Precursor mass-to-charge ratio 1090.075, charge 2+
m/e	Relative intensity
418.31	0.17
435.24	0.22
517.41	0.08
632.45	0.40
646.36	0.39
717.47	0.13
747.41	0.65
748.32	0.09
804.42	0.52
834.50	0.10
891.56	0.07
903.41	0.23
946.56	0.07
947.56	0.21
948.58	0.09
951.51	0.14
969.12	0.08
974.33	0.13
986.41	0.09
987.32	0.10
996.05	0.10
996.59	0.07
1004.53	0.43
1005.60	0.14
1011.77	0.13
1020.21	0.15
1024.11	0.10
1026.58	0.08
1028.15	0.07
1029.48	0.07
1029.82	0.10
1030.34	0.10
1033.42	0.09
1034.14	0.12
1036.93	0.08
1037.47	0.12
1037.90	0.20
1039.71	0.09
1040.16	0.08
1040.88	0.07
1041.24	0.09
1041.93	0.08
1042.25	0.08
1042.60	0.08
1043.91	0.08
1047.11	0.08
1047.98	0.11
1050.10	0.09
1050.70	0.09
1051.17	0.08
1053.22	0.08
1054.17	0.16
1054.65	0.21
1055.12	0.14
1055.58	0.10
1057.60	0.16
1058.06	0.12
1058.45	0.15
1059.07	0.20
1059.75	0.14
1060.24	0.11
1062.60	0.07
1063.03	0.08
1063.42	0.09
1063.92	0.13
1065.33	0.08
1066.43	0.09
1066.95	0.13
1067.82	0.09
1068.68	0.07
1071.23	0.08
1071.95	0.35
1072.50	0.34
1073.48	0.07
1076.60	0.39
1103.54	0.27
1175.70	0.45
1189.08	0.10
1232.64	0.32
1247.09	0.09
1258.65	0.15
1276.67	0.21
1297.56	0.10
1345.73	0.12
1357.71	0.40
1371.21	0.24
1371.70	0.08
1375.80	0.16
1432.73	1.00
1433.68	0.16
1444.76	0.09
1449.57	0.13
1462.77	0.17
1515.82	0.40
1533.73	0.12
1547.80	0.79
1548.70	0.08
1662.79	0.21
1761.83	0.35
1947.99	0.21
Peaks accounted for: 646.36 [y6], 717.47 [y7], 804.42 [y8], 903.41 [y9], 1004.53 [y10], 1103.54 [y11], 1232.64 [y12], 1345.73 [y13], 1432.73 [y14], 1547.80 [y15], 1662.79 [y16], 1761.83 [y17], 418.31 [b1], 517.41 [b2], 632.45 [b3], 747.41 [b4], 834.50 [b5], 947.56 [b6], 1076.60 [b7], 1175.70 [b8], 1276.67 [b9], 1375.80 [b10], 1462.77 [b11], 1533.73 [b12], 1947.99 [b16], 1258.65 [b9-H2O], 1357.71 [b10-H2O], 1444.76 [b11-H2O], 1515.82 [b12-H2O], 748.32 [b4 iso1], 948.58 [b6 iso1], 1005.60 [y10 iso1], 1433.68 [y14 iso1], 1548.70 [y15 iso1]
Proposed peptides: {"[TMTpro]-LVDDSLEVTVSAPTTDGR": 0.99}
Mods: a TMTpro tag on the N-terminus
Chemical formula: C86[13C]7H156N22[15N]2O35
Explained intensity: 56%
Bond coverage: 13 of 17
Neutral mass: 2178.135 Da

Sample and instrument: This sample is of Streptomyces formicae origin. Sample details: material: whole-cell biomass; medium: SFM agar; time: 5 days growth. Cleaved with trypsin. MS instrument: Orbitrap Eclipse | fragmentation: CID. Fragments were measured at unit resolution, so match them within 0.5 m/z.